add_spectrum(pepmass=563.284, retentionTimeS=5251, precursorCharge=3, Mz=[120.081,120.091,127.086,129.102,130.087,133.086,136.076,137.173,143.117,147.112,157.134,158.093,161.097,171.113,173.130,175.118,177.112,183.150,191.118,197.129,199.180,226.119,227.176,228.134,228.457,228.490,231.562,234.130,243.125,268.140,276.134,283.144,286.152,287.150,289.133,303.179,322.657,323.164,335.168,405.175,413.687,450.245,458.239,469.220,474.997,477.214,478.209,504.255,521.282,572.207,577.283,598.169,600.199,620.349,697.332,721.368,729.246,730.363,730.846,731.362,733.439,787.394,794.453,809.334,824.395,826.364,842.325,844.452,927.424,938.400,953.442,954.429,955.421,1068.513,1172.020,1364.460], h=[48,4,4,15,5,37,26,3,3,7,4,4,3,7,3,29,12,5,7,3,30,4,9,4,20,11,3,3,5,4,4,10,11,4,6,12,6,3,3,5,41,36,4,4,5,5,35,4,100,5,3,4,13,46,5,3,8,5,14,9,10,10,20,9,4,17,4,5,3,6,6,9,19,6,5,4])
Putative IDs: {"LLNNAFEELVAFQR with an aluminium ion in place of three protons (+23.958 Da) (unlocalised)": "90%"}
Species: Homo sapiens
Measured neutral mass: 1686.830 Da
Ions assigned:
m/z 120.081: Imm-F
m/z 143.117: VA-CO internal
m/z 158.093: y1-NH3
m/z 171.113: VA internal
m/z 175.118: y1
m/z 199.180: a2
m/z 227.176: b2
m/z 228.134: LN internal
m/z 276.134: FQ internal
m/z 286.152: y2-NH3
m/z 303.179: y2
m/z 450.245: y3
m/z 504.255: y4-NH3
m/z 521.282: y4
m/z 620.349: y5
m/z 733.439: y6
m/z 809.334: b7-NH3
m/z 826.364: b7
m/z 844.452: y7-H2O
m/z 938.400: b8-NH3
m/z 955.421: b8
m/z 1068.513: b9

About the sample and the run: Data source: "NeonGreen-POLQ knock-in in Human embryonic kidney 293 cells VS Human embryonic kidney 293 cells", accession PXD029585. The sample derives from Homo sapiens. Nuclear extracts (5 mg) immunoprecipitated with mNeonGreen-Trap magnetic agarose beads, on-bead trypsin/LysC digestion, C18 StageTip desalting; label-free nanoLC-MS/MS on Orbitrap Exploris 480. The protein sample was treated with trypsin for digestion. Acquired on Orbitrap Exploris 480 with HCD.